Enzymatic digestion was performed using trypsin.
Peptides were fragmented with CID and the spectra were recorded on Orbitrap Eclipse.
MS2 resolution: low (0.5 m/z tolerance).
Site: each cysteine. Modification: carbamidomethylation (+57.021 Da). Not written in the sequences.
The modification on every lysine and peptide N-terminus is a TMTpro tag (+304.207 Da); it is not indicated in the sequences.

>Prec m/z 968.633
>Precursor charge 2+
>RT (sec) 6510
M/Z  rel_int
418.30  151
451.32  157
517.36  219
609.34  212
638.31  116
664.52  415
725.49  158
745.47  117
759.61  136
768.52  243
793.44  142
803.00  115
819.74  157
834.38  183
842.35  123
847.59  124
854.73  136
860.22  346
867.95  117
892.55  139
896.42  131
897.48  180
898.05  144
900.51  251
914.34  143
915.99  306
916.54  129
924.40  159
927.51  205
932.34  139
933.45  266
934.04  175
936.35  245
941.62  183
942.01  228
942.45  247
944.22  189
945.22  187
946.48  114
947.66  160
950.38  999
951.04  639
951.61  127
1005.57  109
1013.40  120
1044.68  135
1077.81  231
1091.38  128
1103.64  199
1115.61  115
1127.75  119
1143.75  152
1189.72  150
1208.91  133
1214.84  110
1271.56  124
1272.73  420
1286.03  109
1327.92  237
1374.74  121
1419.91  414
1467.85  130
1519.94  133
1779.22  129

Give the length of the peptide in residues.
13 amino acid residues.

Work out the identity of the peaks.
y1+ 451.32, y3+ 609.34, y5+ 793.44, y6+ 892.55, y7+ 1005.57, y10+ 1272.73, y11+ 1419.91, b1+ 418.30, b2+ 517.36, b3+ 664.52, b5+ 860.22, b7+ 1044.68, b8+ 1143.75, b9+ 1214.84, b10+ 1327.92, b12-H2O+ 1467.85

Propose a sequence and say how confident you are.
- LVFPVAIVAISAK (very strong, 99%)